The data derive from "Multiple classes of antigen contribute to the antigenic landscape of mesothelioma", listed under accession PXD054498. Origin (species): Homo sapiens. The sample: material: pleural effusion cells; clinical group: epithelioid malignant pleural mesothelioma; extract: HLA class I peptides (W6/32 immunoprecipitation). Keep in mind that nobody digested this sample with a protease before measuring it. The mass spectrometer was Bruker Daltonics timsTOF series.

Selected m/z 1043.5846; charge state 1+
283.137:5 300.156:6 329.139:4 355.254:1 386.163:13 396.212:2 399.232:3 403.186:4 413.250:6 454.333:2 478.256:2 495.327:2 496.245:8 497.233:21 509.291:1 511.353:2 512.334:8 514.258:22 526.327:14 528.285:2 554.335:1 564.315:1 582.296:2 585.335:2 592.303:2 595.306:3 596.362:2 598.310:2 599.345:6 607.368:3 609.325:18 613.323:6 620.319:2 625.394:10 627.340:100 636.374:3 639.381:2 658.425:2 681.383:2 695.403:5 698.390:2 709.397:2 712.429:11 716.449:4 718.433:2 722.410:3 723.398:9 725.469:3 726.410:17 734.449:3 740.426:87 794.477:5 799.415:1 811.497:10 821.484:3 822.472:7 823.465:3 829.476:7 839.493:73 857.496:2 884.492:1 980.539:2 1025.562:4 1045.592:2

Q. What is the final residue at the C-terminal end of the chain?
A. Tryptophan, written W.

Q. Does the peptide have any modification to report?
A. No, none to report.

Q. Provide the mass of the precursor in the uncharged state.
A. (m/z − 1.00728) × 1 = 1042.577 Da.

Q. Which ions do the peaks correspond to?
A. y5 at 658.425 | y7 at 829.476 | b3 at 329.139 | b4 at 386.163 | b5 at 514.258 | b6 at 627.340 | b7 at 740.426 | b8 at 839.493 | y3-H2O at 399.232 | b5-H2O at 496.245 | b5-NH3 at 497.233 | b6-H2O at 609.325 | b7-H2O at 722.410 | b7-NH3 at 723.398 | b8-H2O at 821.484 | b8-NH3 at 822.472 | a6 at 599.345 | a7 at 712.429 | a8 at 811.497 | precursor-H2O at 1025.562 | NGKI internal at 413.250 | KIIV internal at 454.333 | b8-NH3 iso1 at 823.465

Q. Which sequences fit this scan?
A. DVNGKIIVW - 99%